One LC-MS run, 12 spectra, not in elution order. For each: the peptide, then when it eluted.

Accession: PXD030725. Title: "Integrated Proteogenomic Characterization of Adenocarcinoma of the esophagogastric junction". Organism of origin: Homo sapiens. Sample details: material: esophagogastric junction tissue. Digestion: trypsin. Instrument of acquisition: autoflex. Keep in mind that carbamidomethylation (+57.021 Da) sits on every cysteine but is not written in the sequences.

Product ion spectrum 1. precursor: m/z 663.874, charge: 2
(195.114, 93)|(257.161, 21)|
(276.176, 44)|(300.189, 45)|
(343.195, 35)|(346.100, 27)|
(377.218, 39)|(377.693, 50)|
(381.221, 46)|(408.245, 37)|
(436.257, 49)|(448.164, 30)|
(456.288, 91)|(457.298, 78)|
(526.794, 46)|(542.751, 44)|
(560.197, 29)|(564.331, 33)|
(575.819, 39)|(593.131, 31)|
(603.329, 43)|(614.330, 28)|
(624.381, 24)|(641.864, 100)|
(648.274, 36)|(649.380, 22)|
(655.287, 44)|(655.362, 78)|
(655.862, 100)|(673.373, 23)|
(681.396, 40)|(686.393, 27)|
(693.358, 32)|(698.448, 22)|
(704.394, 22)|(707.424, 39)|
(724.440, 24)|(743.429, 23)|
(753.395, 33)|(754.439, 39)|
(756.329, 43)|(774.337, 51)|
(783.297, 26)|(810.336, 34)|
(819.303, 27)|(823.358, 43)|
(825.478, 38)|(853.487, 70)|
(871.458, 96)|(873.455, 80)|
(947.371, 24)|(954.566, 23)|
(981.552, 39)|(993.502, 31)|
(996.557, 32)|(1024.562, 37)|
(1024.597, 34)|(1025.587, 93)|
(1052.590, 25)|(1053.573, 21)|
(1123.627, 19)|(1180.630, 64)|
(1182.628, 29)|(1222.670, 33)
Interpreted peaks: {"prec-NH3^2+ M+1": 655.862, "y8": 871.458, "b4": 456.288, "prec-NH3^2+": 655.362, "b8": 853.487, "b11": 1180.630, "b10^2+": 526.794, "b3": 300.189, "b7-H2O": 707.424, "b9": 981.552, "y11-NH3": 1222.670, "b10": 1052.590, "b6": 624.381, "y2-H2O": 257.161, "y10-NH3": 1123.627}
Top hit: SVIRPATQQAQK [99%]
Elution time: 8.1 minutes

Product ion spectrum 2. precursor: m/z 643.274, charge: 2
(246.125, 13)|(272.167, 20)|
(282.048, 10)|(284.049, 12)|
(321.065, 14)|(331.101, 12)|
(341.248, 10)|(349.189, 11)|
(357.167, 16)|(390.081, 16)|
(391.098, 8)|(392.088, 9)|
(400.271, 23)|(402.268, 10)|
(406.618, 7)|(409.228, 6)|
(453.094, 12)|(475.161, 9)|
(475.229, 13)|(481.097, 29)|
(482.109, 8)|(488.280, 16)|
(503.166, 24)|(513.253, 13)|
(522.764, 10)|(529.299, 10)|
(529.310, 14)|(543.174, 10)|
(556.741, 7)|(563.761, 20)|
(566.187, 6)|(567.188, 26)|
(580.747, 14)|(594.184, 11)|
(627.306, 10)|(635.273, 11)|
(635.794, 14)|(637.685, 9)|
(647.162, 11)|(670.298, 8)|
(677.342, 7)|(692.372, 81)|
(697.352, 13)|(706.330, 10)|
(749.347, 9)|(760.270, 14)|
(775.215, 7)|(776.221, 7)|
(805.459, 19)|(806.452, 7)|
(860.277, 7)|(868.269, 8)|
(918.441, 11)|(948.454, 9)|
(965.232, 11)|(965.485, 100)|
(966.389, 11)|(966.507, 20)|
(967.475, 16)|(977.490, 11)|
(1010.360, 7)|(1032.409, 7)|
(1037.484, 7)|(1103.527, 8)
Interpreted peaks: {"y7": 965.485, "y5": 692.372, "b3": 481.097, "y3": 400.271, "y2": 272.167, "y6": 805.459, "y4": 529.310, "b2": 321.065, "b4": 594.184, "y7-NH3": 948.454, "b6-H2O": 868.269, "a4": 566.187}
Top hit: CCCIYEKPR [99%]
Elution time: 10.4 minutes

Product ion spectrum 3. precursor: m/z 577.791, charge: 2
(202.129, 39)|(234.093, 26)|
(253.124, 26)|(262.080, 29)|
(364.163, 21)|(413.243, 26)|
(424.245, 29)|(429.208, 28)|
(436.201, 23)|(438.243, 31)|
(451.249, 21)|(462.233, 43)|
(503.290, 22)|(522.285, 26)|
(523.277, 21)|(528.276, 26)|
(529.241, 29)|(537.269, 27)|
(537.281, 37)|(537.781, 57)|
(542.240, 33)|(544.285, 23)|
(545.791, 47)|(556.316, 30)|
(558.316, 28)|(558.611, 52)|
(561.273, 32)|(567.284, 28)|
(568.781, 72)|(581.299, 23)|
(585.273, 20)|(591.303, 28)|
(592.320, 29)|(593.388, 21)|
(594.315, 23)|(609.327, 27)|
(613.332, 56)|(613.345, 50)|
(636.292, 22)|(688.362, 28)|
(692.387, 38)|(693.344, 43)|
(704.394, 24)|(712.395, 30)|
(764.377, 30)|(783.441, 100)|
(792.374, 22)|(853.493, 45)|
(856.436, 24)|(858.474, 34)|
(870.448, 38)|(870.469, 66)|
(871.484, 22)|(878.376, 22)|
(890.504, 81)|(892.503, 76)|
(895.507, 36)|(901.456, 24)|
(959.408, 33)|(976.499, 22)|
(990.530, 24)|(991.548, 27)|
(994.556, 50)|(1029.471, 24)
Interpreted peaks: {"y8": 783.441, "prec-H2O^2+": 568.781, "y9": 870.469, "y6": 613.345, "prec-CH4SO^2+": 545.791, "b5": 542.240, "y5": 556.316, "y10-NH3": 990.530, "b7^2+": 364.163}
Top hit: M(+15.99)HSAVGQGVPR [99%]
Elution time: 8.2 minutes

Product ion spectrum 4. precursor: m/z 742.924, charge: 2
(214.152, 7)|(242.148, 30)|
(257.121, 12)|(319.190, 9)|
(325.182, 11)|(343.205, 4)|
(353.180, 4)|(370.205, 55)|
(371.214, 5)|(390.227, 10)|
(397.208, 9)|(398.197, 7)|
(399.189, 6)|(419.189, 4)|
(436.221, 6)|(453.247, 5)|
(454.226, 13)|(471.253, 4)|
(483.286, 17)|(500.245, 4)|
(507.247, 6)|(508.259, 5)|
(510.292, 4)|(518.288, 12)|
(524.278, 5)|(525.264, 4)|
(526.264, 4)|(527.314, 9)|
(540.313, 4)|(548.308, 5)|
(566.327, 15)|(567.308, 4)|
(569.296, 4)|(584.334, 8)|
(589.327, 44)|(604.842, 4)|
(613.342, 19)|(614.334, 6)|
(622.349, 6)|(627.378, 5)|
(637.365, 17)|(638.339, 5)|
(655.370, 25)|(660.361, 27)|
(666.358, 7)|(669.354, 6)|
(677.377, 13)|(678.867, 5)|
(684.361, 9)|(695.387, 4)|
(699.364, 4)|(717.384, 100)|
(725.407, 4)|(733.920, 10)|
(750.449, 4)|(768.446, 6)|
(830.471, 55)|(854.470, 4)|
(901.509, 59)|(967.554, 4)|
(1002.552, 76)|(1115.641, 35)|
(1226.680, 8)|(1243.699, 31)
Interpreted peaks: {"y8": 717.384, "y11": 1002.552, "y10": 901.509, "y9": 830.471, "b3": 370.205, "y6": 589.327, "y12": 1115.641, "y13": 1243.699, "b2": 242.148, "y7": 660.361, "b6": 655.370, "y13-H2O^2+": 613.342, "b4": 483.286, "b6-H2O": 637.365, "b5-H2O": 566.327, "y14-H2O^2+": 677.377, "y5": 518.288, "QQ internal": 257.121, "prec-H2O^2+": 733.920, "y4": 390.227, "y3": 319.190, "y13-NH3": 1226.680, "b5": 584.334, "a2": 214.152, "b7": 768.446, "y13^2+": 622.349, "a6": 627.378, "b6-NH3": 638.339, "y8-H2O": 699.364, "QQLT internal": 471.253, "b3-NH3": 353.180, "b5-NH3": 567.308, "b10": 967.554, "b7-H2O": 750.449}
Top hit: IQQLTALGAAQATAK [99%]
Elution time: 38.3 minutes

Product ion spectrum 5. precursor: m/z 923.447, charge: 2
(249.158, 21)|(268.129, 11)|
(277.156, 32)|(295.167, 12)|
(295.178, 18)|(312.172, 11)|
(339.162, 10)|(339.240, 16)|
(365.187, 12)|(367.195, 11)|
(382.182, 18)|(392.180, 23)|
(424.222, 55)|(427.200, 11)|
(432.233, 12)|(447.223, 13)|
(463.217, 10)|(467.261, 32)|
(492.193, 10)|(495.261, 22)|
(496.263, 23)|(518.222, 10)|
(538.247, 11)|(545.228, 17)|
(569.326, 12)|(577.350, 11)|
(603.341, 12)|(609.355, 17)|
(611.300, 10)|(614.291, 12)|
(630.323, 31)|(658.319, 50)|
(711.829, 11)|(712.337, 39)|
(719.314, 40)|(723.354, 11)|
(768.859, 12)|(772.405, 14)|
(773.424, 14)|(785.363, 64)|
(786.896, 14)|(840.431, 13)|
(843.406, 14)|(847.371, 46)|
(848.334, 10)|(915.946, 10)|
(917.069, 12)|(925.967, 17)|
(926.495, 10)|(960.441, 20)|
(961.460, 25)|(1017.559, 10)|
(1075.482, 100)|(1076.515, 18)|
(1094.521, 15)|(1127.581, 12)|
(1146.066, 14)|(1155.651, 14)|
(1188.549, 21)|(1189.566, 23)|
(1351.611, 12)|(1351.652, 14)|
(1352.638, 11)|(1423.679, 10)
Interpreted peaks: {"y8": 1075.482, "y12^2+": 785.363, "b3": 424.222, "b5": 658.319, "y6": 847.371, "y5": 719.314, "b2": 277.156, "a4": 467.261, "a5": 630.323, "YLD internal": 392.180, "b4": 495.261, "y9": 1188.549, "a2": 249.158, "y7": 960.441, "y10": 1351.611, "b9": 1127.581, "y8^2+": 538.247, "y3": 427.200, "y11^2+": 711.829, "y2": 312.172, "AYLD internal": 463.217}
Top hit: YIFAYLDIQYEDHR [99%]
Elution time: 67.8 minutes

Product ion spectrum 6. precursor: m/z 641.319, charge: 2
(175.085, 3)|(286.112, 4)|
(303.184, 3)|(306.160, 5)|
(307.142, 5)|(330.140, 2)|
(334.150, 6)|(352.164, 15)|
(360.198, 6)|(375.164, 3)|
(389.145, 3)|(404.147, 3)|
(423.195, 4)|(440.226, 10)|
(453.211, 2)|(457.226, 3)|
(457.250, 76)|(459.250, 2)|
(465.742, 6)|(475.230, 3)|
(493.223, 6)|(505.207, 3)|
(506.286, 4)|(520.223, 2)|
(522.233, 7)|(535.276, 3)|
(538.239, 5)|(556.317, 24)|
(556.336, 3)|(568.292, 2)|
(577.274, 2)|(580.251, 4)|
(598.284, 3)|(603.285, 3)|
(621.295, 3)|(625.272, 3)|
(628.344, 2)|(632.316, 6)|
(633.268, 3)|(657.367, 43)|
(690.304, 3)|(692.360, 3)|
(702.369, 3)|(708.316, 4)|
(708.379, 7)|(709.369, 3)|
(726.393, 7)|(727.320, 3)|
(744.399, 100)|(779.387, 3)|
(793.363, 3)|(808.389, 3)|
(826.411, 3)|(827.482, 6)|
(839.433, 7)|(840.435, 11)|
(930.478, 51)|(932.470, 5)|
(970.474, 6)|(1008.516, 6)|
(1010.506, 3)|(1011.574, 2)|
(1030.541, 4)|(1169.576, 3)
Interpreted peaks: {"y8": 744.399, "y5": 457.250, "y9": 930.478, "y7": 657.367, "y6": 556.317, "b3": 352.164, "y5-NH3": 440.226, "y8-H2O": 726.393, "FWST internal": 522.233, "b3-H2O": 334.150, "prec-H2O^2+": 632.316, "y4": 360.198, "y9^2+": 465.742, "b4": 538.239, "b6-H2O": 708.316, "b5": 625.272, "y9-NH3^2+": 457.226, "WST internal": 375.164}
Top hit: GFFWSTVPGAGR [99%]
Elution time: 64.0 minutes

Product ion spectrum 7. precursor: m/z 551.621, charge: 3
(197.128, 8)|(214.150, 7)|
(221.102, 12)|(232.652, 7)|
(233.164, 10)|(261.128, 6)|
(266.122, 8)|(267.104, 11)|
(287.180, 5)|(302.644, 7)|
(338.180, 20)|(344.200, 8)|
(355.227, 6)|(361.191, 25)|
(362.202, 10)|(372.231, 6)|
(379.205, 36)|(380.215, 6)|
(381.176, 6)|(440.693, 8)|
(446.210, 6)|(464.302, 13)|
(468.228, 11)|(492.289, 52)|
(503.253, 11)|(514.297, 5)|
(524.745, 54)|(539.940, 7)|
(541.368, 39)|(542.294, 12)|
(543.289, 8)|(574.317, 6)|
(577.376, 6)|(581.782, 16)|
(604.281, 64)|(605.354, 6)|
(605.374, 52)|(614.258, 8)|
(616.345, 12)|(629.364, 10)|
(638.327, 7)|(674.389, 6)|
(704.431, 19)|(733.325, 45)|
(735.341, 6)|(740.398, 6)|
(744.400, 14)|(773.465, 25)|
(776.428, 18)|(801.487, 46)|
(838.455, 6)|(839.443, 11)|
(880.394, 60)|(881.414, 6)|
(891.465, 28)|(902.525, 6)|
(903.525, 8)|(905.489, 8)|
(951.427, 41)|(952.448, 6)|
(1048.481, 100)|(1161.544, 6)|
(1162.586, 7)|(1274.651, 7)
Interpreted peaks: {"y8": 1048.481, "y4": 604.281, "y6": 880.394, "y8^2+": 524.745, "b5": 605.374, "b4": 492.289, "y5": 733.325, "y7": 951.427, "b3": 379.205, "b7": 773.465, "b3-H2O": 361.191, "y2": 338.180, "y6^2+": 440.693, "b2": 266.122, "y10": 1274.651, "y4^2+": 302.644, "y9": 1161.544, "a5": 577.376, "b8-H2O": 902.525}
Top hit: HQLILPAFEHEYR [99%]
Elution time: 42.8 minutes

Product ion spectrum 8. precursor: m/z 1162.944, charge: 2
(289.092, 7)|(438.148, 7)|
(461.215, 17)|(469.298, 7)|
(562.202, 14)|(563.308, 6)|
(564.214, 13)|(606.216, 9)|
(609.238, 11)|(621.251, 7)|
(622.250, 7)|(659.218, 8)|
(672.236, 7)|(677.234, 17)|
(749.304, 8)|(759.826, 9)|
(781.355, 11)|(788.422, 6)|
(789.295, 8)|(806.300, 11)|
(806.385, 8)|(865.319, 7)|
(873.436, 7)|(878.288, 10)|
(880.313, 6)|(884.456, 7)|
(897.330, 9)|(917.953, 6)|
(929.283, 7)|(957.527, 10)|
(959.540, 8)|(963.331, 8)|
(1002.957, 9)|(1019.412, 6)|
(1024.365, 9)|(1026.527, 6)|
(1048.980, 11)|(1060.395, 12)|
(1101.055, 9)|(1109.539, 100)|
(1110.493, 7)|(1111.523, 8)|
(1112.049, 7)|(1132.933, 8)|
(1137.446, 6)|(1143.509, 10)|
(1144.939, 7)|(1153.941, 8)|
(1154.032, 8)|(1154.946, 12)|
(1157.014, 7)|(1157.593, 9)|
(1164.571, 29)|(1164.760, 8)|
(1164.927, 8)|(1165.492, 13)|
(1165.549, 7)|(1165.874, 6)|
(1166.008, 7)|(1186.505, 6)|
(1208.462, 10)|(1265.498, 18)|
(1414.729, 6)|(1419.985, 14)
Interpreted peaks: {"y11": 1265.498, "y4": 461.215, "b5": 677.234, "b4": 562.202, "b8": 1060.395, "y10": 1208.462, "y8": 1024.365, "b7": 897.330, "prec-H2O^2+": 1153.941, "y6": 749.304, "b5-H2O": 659.218, "b2": 289.092, "y5": 621.251, "y9": 1137.446, "b7-NH3": 880.313}
Top hit: CQCLDGYYGALCDQCPGCK [99%]
Elution time: 43.5 minutes

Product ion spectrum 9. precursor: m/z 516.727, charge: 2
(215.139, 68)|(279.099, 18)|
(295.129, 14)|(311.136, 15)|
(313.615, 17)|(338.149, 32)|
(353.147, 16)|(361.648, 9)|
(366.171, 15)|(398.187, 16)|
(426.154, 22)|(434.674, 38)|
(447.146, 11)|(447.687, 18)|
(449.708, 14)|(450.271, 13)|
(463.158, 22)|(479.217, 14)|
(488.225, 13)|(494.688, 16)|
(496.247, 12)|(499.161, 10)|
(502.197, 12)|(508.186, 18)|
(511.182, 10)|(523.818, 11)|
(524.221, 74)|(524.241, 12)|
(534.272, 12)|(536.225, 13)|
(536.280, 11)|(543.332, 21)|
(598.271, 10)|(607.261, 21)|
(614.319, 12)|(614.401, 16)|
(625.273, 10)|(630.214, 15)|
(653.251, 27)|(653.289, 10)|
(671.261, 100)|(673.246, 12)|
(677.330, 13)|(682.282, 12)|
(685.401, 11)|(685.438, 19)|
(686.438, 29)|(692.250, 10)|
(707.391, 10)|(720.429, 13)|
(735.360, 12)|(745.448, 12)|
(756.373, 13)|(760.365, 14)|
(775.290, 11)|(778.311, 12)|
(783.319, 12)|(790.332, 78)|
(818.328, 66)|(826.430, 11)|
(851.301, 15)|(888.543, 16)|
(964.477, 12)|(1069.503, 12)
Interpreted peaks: {"b5": 671.261, "a6": 790.332, "b4": 524.221, "y2": 215.139, "b6": 818.328, "b3": 338.149, "b5-H2O": 653.251, "b5-CH4SO": 607.261, "y6-CH4SO": 760.365}
Top hit: AHEWM(+15.99)FPV [95%]
Elution time: 56.9 minutes

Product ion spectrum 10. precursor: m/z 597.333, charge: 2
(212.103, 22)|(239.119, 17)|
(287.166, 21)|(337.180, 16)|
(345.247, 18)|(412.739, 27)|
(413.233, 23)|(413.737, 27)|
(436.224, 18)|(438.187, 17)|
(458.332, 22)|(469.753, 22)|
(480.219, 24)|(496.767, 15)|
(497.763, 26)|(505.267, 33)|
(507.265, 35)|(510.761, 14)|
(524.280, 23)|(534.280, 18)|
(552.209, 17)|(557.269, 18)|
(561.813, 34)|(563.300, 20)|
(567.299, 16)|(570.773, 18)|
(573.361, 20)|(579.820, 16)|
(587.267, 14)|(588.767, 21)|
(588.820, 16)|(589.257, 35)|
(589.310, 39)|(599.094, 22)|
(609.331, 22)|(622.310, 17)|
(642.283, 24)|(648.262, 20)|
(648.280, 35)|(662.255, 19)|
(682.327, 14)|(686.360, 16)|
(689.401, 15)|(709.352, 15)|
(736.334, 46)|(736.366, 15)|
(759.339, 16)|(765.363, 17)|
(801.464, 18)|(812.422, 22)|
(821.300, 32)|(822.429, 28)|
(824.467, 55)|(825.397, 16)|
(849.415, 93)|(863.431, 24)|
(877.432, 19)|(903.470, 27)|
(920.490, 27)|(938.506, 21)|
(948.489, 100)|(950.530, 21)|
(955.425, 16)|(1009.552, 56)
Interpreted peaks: {"b9": 948.489, "b8": 849.415, "y9": 1009.552, "y7": 824.467, "b7": 736.334, "b5": 507.265, "y10^2+": 561.813, "y9^2+": 505.267, "y7^2+": 412.739, "y8-H2O": 920.490, "HNDL internal": 480.219, "b10^2+": 524.280, "y8^2+": 469.753, "y4": 458.332, "y8": 938.506, "y5": 573.361, "y3": 345.247, "prec-NH3^2+": 588.820, "y9-NH3^2+": 496.767}
Top hit: ALANHNDLVVK [99%]
Elution time: 17.0 minutes

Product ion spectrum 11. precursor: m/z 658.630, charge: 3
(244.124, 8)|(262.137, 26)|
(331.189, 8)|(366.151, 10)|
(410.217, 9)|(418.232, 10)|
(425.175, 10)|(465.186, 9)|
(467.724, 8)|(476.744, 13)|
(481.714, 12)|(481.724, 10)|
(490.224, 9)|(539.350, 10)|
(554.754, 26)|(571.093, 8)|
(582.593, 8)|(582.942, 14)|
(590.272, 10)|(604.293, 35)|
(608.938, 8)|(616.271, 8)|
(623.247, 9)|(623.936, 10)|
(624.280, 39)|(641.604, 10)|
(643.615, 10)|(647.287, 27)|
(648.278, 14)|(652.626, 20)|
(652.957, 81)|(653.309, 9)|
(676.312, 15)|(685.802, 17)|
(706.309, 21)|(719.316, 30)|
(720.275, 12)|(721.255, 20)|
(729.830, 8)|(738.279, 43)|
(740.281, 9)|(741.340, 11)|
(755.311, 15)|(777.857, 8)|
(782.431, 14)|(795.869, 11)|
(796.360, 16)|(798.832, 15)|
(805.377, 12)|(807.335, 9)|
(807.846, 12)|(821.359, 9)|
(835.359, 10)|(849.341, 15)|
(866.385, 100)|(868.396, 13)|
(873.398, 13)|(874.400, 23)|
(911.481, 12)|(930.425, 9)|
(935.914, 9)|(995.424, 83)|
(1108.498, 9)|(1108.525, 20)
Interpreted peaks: {"b7": 866.385, "y8": 995.424, "prec-NH3^3+": 652.957, "b6": 738.279, "y5": 604.293, "y6": 719.316, "b9^2+": 554.754, "y2": 262.137, "prec-H2O^3+": 652.626, "b6-NH3": 721.255, "y9": 1108.525, "b11^2+": 685.802, "y13-NH3^2+": 796.360, "b13-NH3^2+": 798.832, "y11^2+": 676.312, "b7-NH3": 849.341, "y14^2+": 873.398, "b6-H2O": 720.275, "y13-H2O^2+": 795.869, "b7-NH3^2+": 425.175, "b3": 366.151, "b8-NH3^2+": 481.724, "b13^2+": 807.335, "y15^2+": 930.425, "b5": 623.247, "b9": 1108.498, "b8^2+": 490.224, "y2-H2O": 244.124}
Top hit: NNHQEDKIEFDNEVDK [99%]
Elution time: 18.8 minutes

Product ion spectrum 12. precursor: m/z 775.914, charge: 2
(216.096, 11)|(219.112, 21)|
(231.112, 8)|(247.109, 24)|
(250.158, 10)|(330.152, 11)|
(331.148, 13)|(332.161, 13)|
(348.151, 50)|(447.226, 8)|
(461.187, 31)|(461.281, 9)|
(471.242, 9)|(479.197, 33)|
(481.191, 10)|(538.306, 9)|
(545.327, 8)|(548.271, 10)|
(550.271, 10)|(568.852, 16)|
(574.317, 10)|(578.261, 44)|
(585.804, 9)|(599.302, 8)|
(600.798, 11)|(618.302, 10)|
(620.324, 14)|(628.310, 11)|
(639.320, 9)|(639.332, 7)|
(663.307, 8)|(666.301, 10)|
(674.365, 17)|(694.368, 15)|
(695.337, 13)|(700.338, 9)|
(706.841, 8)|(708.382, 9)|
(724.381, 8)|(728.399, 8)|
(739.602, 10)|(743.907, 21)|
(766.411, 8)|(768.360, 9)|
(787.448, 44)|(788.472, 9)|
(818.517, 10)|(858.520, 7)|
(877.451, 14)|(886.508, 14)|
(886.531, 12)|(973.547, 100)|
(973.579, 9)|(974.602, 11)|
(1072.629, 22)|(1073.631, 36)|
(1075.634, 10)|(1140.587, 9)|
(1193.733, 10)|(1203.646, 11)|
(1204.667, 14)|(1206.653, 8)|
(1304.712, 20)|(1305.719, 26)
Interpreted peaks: {"y9": 973.547, "b3": 348.151, "b5": 578.261, "y7": 787.448, "b4": 479.197, "b4-H2O": 461.187, "y12 M+1": 1305.719, "b2": 247.109, "y10": 1072.629, "a2": 219.112, "prec-CH4SO^2+": 743.907, "y12": 1304.712, "y6": 674.365, "b8": 877.451, "VTM internal": 332.161, "y8": 886.531, "b3-H2O": 330.152, "y11": 1203.646, "a5": 550.271, "LEDL internal": 471.242, "y5": 545.327}
Top hit: M(+15.99)VTMVSVLEDLIGK [99%]
Elution time: 87.3 minutes